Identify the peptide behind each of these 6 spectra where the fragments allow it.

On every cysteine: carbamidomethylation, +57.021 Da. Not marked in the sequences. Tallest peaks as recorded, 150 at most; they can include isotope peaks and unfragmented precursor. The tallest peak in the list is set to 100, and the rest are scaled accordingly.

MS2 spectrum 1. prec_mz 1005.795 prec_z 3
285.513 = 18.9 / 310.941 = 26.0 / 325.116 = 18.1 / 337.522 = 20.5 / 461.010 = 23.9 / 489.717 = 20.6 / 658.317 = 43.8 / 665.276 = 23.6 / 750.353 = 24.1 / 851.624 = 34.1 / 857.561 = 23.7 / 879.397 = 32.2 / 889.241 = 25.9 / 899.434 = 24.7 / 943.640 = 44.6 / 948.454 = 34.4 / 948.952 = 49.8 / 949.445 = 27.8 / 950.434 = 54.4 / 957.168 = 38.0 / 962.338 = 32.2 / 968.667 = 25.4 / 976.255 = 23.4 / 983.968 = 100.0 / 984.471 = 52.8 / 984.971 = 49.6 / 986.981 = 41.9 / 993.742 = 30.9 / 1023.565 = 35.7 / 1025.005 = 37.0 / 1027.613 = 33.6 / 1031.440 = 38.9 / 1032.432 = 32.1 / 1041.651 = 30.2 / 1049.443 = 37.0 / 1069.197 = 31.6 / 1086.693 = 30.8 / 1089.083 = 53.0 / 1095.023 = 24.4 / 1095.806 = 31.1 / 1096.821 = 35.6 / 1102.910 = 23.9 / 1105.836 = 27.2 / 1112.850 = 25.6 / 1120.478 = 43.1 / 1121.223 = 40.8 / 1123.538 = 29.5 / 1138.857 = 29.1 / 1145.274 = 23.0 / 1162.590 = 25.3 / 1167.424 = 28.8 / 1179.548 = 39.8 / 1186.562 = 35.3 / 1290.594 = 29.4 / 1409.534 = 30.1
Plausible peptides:
* DAPESYEGSIAPQIMFDTIAENQAFDR | 60%
Marked peaks: y6 = 750.353, y7 = 879.397, y16^2 = 948.454, y16^2 iso1 = 948.952, y16^2 iso2 = 949.445, y8 = 950.434, y17^2 = 983.968, y17^2 iso1 = 984.471, y17^2 iso2 = 984.971, b10-H2O = 1031.440, b10 = 1049.443, b11 = 1120.478

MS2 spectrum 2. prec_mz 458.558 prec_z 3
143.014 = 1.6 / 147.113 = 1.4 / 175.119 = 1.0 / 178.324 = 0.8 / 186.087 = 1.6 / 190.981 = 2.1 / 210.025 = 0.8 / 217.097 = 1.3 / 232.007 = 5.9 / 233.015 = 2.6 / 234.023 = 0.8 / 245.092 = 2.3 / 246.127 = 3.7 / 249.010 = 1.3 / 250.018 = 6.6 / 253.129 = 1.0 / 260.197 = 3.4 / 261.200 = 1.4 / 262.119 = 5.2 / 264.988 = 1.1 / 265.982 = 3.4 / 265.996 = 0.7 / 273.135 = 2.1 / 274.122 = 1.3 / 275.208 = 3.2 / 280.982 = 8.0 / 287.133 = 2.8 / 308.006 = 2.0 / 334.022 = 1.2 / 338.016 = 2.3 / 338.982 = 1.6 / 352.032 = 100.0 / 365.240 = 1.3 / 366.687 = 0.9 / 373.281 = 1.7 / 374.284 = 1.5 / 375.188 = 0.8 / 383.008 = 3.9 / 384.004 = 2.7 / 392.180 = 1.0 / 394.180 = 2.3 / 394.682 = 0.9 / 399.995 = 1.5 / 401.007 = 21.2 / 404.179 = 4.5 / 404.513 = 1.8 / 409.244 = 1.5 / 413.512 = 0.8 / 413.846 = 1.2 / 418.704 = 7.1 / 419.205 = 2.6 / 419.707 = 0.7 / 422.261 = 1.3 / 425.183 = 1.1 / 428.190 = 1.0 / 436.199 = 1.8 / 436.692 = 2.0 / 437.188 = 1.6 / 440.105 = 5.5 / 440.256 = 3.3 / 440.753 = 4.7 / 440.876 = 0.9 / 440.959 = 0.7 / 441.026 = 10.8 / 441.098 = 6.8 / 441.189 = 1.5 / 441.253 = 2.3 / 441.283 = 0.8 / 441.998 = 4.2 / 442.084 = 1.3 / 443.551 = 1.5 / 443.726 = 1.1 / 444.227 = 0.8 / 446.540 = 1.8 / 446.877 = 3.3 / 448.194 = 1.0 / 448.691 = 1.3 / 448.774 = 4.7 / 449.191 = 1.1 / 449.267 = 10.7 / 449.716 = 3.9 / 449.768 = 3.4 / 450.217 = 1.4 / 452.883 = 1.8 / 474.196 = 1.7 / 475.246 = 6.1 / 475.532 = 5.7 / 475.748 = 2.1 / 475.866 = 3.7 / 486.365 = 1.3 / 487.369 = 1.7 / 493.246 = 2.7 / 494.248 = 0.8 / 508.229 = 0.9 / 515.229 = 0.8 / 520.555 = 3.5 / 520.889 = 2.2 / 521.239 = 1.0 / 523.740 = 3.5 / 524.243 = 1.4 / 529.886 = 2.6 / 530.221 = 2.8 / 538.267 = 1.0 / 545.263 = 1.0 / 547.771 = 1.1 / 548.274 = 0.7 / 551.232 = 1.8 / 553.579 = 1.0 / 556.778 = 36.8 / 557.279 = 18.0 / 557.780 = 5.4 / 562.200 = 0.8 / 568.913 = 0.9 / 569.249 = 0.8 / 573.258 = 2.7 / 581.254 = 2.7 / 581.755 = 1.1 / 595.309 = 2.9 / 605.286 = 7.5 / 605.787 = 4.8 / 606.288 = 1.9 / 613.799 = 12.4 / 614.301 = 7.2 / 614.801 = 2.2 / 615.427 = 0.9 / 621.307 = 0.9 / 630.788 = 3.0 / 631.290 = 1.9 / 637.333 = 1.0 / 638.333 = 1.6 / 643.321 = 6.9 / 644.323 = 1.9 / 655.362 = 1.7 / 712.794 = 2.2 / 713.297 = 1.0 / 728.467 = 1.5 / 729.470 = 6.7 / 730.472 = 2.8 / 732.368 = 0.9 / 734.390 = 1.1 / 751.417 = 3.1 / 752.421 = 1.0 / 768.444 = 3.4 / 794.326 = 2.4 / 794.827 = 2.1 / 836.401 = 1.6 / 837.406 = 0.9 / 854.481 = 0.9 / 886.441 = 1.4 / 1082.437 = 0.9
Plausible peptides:
* FNYLSTEEDKK | 99%
Modified residues: none | Protein's organism: Staphylococcus aureus
Marked peaks: y1 = 147.113, b2-NH3 = 245.092, b2 = 262.119, y2 = 275.208, y6^2 = 375.188, y7^2 = 418.704, y7^2 iso1 = 419.205, y7^2 iso2 = 419.707, b3 = 425.183, precursor-NH3^3 = 452.883, y8^2 = 475.246, y8^2 iso1 = 475.748, b4-NH3 = 521.239, b4 = 538.267, y9-H2O^2 = 547.771, y9-H2O^2 iso1 = 548.274, y9^2 = 556.778, y9^2 iso1 = 557.279, y9^2 iso2 = 557.780, y10^2 = 613.799, y10^2 iso1 = 614.301, y10^2 iso2 = 614.801, y7 = 836.401, y7 iso1 = 837.406, b9-NH3 = 1082.437

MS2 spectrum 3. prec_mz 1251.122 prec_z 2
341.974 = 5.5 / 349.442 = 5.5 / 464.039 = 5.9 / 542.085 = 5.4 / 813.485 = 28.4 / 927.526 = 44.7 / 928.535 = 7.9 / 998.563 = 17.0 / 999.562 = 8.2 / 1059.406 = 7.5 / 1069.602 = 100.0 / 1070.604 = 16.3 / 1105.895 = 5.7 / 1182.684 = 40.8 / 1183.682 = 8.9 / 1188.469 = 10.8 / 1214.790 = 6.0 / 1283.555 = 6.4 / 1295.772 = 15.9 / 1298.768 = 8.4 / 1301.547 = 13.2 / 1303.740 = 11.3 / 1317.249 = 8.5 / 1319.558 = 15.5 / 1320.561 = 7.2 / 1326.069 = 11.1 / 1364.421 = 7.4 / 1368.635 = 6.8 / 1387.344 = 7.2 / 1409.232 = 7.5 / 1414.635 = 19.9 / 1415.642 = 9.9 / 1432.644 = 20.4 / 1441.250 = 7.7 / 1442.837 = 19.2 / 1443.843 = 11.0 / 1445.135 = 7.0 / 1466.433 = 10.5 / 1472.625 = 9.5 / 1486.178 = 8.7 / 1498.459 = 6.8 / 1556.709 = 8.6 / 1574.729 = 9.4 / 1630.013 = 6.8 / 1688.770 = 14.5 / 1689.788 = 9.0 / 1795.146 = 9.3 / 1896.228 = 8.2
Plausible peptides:
* SVMDSGFDGYFLIAANPVDILTR | 90%
Modified residues: none | Protein's organism: Staphylococcus aureus
Marked peaks: y7 = 813.485, y8 = 927.526, y8 iso1 = 928.535, y9 = 998.563, y9 iso1 = 999.562, b10 = 1059.406, y10 = 1069.602, y10 iso1 = 1070.604, y11 = 1182.684, y11 iso1 = 1183.682, b11-H2O = 1188.469, y12 = 1295.772, b12-H2O = 1301.547, b12 = 1319.558, b12 iso1 = 1320.561, b13-H2O = 1414.635, b13-H2O iso1 = 1415.642, b13 = 1432.644, y13 = 1442.837, y13 iso1 = 1443.843, b15-H2O = 1556.709, b15 = 1574.729, b16 = 1688.770

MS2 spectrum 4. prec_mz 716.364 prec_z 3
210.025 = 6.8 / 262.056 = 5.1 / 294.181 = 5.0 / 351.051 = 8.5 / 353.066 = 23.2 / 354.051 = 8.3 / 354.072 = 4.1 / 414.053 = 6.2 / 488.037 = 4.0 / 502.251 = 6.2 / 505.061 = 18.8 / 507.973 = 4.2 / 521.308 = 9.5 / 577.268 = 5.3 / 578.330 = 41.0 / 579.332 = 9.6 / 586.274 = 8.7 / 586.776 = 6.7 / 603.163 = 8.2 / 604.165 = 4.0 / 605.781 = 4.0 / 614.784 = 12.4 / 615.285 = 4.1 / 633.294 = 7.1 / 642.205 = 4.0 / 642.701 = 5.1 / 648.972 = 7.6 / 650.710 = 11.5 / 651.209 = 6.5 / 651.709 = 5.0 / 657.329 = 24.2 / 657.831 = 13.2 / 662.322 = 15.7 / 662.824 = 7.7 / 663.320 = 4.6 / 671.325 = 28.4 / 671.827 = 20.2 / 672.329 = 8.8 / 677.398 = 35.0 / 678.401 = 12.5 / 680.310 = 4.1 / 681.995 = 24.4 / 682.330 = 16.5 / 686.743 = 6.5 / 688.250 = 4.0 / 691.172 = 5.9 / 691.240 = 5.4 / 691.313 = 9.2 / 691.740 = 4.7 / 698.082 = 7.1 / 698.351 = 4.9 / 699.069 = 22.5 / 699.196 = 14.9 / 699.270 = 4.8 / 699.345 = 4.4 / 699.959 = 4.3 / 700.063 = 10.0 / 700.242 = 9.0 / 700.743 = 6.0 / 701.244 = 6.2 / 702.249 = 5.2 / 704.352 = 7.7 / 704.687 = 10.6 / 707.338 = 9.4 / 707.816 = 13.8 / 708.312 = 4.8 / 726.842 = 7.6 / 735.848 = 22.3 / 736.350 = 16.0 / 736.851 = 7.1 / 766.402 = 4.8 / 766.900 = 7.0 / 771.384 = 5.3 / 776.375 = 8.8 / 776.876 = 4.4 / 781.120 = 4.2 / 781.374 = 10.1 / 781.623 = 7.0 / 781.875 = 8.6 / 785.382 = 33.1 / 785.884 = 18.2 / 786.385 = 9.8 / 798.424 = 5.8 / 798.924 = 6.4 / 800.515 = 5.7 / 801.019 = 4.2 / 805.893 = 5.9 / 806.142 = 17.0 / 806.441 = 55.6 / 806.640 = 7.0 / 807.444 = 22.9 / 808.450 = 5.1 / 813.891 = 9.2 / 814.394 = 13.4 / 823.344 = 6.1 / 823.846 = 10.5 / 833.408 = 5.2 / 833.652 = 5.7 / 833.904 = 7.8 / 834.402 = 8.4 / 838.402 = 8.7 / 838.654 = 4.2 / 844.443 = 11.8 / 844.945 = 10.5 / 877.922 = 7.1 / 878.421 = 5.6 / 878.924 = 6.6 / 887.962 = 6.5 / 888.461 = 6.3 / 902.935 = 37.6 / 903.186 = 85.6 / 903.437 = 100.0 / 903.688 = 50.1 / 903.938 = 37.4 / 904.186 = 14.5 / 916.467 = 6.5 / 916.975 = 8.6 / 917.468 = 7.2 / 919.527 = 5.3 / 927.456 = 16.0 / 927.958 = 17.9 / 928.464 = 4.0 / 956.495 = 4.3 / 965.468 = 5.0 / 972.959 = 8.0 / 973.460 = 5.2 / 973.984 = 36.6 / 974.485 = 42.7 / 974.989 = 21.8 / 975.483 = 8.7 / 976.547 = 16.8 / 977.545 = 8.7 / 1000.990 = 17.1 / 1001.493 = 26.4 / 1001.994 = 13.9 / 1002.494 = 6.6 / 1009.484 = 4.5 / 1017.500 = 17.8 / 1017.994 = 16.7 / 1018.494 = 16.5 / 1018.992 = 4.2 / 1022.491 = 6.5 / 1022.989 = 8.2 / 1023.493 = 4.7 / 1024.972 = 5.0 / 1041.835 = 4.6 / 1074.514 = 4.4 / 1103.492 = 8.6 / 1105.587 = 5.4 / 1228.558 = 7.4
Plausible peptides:
* LSDGSGVAHFAEGIEVGQVFK | 99%
Modified residues: none | Protein's organism: Staphylococcus aureus
Marked peaks: y2 = 294.181, y4 = 521.308, b12-H2O^2 = 577.268, y5 = 578.330, y5 iso1 = 579.332, b12^2 = 586.274, b12^2 iso1 = 586.776, b13-H2O^2 = 605.781, b13^2 = 614.784, b13^2 iso1 = 615.285, b14-H2O^2 = 662.322, b14-H2O^2 iso1 = 662.824, b14^2 = 671.325, b14^2 iso1 = 671.827, b14^2 iso2 = 672.329, y6 = 677.398, y6 iso1 = 678.401, b15-H2O^2 = 726.842, b15^2 = 735.848, b15^2 iso1 = 736.350, b15^2 iso2 = 736.851, y14^2 = 766.402, y14^2 iso1 = 766.900, b16-H2O^2 = 776.375, b16-H2O^2 iso1 = 776.876, b16^2 = 785.382, b16^2 iso1 = 785.884, b16^2 iso2 = 786.385, y7 = 806.441, y7 iso1 = 807.444, y7 iso2 = 808.450, b17^2 = 813.891, b17^2 iso1 = 814.394, y16^2 = 844.443, y16^2 iso1 = 844.945, b18^2 = 877.922, b18^2 iso1 = 878.421, b18^2 iso2 = 878.924, y17^2 = 887.962, y17^2 iso1 = 888.461, y18^2 = 916.467, y18^2 iso1 = 916.975, y8 = 919.527, b19^2 = 927.456, b19^2 iso1 = 927.958, b19^2 iso2 = 928.464, y19-NH3^2 = 965.468, y19^2 = 973.984, y19^2 iso1 = 974.485, y19^2 iso2 = 974.989, y19^2 iso3 = 975.483, y9 = 976.547, y9 iso1 = 977.545, b20^2 = 1000.990, b20^2 iso1 = 1001.493, b20^2 iso2 = 1001.994, b20^2 iso3 = 1002.494, y20^2 = 1017.500, y20^2 iso1 = 1017.994, y20^2 iso2 = 1018.494, y20^2 iso3 = 1018.992, y10 = 1105.587, b13 = 1228.558

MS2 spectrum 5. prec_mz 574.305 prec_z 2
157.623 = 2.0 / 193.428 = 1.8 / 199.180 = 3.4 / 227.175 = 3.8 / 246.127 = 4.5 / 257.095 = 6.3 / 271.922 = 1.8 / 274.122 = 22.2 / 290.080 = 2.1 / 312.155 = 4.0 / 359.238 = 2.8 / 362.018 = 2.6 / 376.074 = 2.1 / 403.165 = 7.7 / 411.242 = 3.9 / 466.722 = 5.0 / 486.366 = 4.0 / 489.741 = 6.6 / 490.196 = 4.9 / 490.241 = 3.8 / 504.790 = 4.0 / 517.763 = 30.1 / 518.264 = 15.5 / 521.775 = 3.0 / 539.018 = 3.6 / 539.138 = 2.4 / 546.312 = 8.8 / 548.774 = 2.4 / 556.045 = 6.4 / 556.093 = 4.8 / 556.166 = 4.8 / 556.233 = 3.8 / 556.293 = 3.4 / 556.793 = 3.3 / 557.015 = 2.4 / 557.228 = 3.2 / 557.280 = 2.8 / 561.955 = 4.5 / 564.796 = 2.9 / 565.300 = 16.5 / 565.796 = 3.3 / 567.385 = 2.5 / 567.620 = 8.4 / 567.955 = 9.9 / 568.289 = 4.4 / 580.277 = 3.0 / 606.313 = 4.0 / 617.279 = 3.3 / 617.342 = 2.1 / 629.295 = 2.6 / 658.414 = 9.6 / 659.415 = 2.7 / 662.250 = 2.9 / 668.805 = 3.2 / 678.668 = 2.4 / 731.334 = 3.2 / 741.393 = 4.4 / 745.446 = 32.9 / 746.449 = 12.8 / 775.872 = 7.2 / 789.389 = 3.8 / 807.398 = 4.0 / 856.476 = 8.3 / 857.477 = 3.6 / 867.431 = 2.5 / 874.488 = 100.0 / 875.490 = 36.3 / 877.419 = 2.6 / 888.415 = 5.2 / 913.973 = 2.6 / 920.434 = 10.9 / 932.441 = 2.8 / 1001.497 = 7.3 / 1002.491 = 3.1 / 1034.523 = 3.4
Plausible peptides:
* LCESGDIIIK | 99%
Modified residues: only the fixed ones
Marked peaks: int II-CO = 199.180, int II = 227.175, a2 = 246.127, b2 = 274.122, int CE = 290.080, b3 = 403.165, y4 = 486.366, b4 = 490.196, y9^2 = 517.763, y9^2 iso1 = 518.264, precursor-H2O^2 = 565.300, precursor-H2O^2 iso1 = 565.796, y6 = 658.414, y6 iso1 = 659.415, b6 = 662.250, y7 = 745.446, y7 iso1 = 746.449, y8-H2O = 856.476, y8-H2O iso1 = 857.477, y8 = 874.488, y8 iso1 = 875.490, b8 = 888.415, b9 = 1001.497, y9 = 1034.523

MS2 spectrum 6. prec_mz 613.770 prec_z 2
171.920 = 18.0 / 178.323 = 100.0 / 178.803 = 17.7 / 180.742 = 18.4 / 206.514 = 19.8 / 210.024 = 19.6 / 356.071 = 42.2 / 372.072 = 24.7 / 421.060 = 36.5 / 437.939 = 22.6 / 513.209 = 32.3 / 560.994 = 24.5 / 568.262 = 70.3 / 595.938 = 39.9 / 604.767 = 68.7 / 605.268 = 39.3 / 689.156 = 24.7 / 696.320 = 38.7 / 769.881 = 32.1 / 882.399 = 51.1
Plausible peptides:
* ESQWQEEYK | 90%
Modified residues: none
Marked peaks: b4-H2O = 513.209, y4 = 568.262, precursor-H2O^2 = 604.767, precursor-H2O^2 iso1 = 605.268, y5 = 696.320, y6 = 882.399

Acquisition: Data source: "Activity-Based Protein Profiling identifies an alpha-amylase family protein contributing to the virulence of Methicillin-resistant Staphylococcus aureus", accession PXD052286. The biological source of the sample is Staphylococcus aureus. Digested with trypsin. Acquisition details: instrument LTQ Orbitrap, fragmentation CID.